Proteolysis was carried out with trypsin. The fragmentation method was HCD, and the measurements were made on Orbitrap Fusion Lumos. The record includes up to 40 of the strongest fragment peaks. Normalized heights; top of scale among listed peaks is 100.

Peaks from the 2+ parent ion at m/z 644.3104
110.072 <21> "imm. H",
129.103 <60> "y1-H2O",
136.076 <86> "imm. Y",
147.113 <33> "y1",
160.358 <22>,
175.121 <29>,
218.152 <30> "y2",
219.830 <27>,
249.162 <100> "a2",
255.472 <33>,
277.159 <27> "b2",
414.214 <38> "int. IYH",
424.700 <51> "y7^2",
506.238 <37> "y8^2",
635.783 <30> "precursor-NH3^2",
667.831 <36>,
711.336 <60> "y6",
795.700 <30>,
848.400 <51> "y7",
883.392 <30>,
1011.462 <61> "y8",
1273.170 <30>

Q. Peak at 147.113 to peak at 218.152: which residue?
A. The distance between the peaks is 71.039, which fits the residue mass of alanine (A), 71.037.

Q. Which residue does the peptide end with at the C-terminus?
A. Residue: lysine (K).

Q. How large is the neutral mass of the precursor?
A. (m/z − 1.00728) × 2 = 1286.606 Da.

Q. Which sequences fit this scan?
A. YIYHDNYTAK (secure, 99%)

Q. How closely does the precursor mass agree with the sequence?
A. The deviation from the calculated m/z of 644.3039 is +10.2 ppm.

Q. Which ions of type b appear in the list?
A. b2.